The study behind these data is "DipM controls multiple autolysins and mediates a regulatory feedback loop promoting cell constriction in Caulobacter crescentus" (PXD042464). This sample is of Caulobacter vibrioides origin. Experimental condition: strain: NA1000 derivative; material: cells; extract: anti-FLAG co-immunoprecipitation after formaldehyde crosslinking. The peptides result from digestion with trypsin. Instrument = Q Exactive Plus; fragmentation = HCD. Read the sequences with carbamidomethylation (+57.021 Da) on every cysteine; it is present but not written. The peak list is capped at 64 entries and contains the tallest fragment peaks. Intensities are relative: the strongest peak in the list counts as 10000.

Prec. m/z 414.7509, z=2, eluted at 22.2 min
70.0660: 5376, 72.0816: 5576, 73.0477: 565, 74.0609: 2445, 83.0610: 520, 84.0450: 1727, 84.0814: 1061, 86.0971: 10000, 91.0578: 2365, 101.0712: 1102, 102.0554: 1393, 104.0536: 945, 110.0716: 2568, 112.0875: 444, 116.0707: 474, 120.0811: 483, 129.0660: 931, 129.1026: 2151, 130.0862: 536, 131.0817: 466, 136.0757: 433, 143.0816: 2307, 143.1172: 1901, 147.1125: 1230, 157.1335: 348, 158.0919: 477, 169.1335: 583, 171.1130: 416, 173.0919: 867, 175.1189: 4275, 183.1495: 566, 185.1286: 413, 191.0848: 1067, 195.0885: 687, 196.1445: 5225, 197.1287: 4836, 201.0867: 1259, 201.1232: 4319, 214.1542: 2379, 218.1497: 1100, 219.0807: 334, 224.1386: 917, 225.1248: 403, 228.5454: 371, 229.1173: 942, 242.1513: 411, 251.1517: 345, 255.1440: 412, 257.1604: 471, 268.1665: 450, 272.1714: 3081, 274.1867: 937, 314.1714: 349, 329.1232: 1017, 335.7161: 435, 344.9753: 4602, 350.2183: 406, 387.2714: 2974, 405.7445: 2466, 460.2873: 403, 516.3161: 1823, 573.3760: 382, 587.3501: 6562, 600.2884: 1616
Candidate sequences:
- QIAEIVR (prob. 99%)
Chemical formula: C36H65N11O11
Calculated mass: 827.4865 Da
Precursor error: +0.9 ppm
Explained intensity: 41%
From protein: Carbamoyl phosphate synthase large chain (carB, Q9A4D6)
Residues: 468-474
Neutral mass: 827.487 Da
Order not fixed by the main ion series: Q1-I2
Labelled peaks: 72.0816 [immonium V], 84.0450 [immonium E-H2O], 86.0971 [immonium L/I], 101.0712 [a1], 102.0554 [immonium E], 112.0875 [immonium R-NH3], 158.0919 [y1-NH3], 175.1189 [y1], 214.1542 [a2], 224.1386 [b2-H2O], 225.1248 [b2-NH3], 242.1513 [b2], 257.1604 [y2-NH3], 274.1867 [y2], 314.1714 [internal IAE], 387.2714 [y3], 405.7445 [p-H2O++], 516.3161 [y4], 587.3501 [y5]